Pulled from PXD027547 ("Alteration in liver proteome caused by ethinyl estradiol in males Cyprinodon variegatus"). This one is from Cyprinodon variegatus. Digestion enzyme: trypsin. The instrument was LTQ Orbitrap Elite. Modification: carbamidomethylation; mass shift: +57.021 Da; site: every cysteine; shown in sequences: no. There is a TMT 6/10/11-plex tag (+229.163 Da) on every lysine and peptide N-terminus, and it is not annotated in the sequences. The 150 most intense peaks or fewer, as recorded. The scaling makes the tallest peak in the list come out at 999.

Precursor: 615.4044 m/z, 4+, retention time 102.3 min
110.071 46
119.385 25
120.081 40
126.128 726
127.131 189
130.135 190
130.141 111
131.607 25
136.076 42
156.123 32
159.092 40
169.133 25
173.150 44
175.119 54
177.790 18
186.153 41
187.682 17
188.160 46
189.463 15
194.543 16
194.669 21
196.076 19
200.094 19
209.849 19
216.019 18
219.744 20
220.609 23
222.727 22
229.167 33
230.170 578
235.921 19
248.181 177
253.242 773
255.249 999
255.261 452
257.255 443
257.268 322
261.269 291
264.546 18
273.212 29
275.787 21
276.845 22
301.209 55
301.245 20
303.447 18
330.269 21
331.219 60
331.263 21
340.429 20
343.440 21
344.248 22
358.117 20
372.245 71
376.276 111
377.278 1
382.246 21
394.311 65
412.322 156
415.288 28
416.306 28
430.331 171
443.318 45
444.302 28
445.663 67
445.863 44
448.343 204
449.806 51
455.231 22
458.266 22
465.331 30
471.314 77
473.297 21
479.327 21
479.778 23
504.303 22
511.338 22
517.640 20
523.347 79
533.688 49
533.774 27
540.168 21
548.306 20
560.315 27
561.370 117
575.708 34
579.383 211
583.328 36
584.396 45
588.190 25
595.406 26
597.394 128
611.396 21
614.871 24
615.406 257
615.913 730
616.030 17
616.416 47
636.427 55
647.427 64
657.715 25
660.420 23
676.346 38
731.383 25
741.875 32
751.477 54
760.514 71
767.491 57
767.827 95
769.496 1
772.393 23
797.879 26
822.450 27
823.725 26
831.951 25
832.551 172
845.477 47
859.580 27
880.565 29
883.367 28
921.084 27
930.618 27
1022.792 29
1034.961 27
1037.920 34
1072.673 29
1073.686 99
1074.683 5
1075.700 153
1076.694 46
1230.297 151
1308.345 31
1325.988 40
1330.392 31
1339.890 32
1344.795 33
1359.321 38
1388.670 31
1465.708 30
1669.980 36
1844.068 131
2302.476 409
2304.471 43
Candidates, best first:
- TIVGKPTNKPVLFK	highly likely, 90%
Elemental formula: C105[13C]16H204N22[15N]4O26
Mass error: +1.1 ppm
Explained intensity: 22%
Protein: Dolichyl-diphosphooligosaccharide--protein glycosyltransferase 48 kDa subunit (A0A3Q2FLN6)
Location: 194-207
Termini: one end was not made by the enzyme
Explained peaks: 120.081 -> imm. F, 126.128 -> reporter, 127.131 -> reporter, 130.135 -> reporter, 130.141 -> reporter, 230.170 -> intact tag, 331.219 -> b1, 376.276 -> y1, 377.278 -> y1 13C, 416.306 -> a2, 444.302 -> b2, 479.327 -> b5(2+), 523.347 -> y2, 595.406 -> y6(2+), 615.406 -> p(4+), 636.427 -> y3, 751.477 -> y9(2+), 832.551 -> y5